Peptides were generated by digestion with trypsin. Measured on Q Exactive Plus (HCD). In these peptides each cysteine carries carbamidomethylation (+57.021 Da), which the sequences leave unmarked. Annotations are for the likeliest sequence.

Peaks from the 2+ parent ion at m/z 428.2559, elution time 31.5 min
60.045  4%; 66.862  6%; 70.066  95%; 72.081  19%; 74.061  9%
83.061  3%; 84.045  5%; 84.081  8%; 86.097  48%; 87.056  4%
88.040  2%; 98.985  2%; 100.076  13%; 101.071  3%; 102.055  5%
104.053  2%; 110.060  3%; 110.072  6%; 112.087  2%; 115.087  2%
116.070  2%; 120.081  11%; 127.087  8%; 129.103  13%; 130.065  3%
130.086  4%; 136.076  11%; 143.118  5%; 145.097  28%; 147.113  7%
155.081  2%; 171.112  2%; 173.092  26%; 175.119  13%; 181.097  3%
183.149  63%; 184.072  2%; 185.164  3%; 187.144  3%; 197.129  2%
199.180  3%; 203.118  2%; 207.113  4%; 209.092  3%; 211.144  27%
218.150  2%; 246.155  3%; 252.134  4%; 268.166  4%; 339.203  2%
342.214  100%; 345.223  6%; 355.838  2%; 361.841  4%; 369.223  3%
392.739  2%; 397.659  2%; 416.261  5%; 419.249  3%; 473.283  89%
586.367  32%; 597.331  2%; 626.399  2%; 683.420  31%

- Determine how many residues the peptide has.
  9 residues long.

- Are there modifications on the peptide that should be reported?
  No modifications to list.

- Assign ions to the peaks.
  70.066  Imm-P
72.081  Imm-V
74.061  Imm-T
86.097  Imm-L/I
112.087  Imm-R-NH3
143.118  int LG-CO
145.097  a_2
155.081  b_2-H2O
171.112  int LG
173.092  b_2
175.119  y_1
183.149  int PL-CO
211.144  int PL
246.155  y_2
252.134  b_3-H2O
268.166  int PLG
339.203  int PLGA
342.214  y_7++
345.223  y_3
392.739  y_8++
416.261  y_4
419.249  prec-H2O++
473.283  y_5
586.367  y_6
683.420  y_7

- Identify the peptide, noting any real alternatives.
  ATPLGAVAR
Certainty: firm
Could also be: nothing close

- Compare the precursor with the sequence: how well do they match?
  The m/z calculates to 428.2560, so the error is -0.2 ppm.